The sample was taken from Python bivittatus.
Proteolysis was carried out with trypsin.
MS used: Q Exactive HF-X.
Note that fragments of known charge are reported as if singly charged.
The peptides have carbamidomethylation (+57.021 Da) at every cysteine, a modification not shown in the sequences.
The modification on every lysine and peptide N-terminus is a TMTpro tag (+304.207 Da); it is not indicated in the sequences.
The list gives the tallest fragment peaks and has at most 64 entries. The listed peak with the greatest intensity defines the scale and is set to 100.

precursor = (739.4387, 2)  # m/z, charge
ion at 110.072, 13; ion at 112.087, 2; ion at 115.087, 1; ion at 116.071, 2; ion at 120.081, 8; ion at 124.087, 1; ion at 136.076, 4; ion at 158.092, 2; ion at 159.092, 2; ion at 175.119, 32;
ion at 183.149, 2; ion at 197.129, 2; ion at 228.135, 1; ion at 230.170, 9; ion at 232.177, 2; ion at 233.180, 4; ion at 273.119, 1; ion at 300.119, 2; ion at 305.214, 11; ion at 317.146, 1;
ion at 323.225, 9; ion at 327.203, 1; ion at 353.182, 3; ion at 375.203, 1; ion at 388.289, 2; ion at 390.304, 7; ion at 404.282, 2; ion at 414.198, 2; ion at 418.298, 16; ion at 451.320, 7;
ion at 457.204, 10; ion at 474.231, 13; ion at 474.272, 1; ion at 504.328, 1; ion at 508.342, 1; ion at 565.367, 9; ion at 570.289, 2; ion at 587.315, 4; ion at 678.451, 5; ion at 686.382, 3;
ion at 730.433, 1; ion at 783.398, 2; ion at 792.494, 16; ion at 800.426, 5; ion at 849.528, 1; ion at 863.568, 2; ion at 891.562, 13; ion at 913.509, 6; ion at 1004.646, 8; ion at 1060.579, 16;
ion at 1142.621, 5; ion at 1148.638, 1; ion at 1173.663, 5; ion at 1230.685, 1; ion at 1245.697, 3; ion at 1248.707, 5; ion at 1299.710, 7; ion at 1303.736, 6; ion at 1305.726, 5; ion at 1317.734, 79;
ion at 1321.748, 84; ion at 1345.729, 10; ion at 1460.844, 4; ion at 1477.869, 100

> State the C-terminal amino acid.
The residue is arginine (R).

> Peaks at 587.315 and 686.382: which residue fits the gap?
Spacing 99.067 -> valine (V), residue mass 99.068.

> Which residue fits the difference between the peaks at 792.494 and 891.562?
The two peaks differ by 99.068; this matches valine (V), residue mass 99.068.

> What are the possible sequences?
LFLNVLPSDR (0.99)

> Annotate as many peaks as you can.
175.119 [y(1)+] | 474.231 [y(4)+] | 587.315 [y(5)+] | 686.382 [y(6)+] | 800.426 [y(7)+] | 913.509 [y(8)+] | 1060.579 [y(9)+] | 418.298 [b(1)+] | 565.367 [b(2)+] | 678.451 [b(3)+] | 792.494 [b(4)+] | 891.562 [b(5)+] | 1004.646 [b(6)+] | 158.092 [y(1)-NH3+] | 273.119 [y(2)-NH3+] | 457.204 [y(4)-NH3+] | 570.289 [y(5)-NH3+] | 783.398 [y(7)-NH3+] | 390.304 [a(1)+] | 863.568 [a(5)+] | 730.433 [precursor-H2O++] | 1477.869 [precursor+] | 300.119 [PSD internal] | 327.203 [LNV internal] | 375.203 [FLN internal] | 474.272 [FLNV internal] | 112.087 [R-NH3 immonium] | 120.081 [F immonium] | 305.214 [whole tag]

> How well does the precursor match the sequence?
The calculated value is m/z 739.4385, and the resulting error is +0.2 ppm.

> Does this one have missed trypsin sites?
No missed cleavages.

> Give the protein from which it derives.
TBC1 domain family member 5-like (LOC103066966, A0A9F2WFU2), residues 75 to 84.

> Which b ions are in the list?
b1, b2, b3, b4, b5 and b6.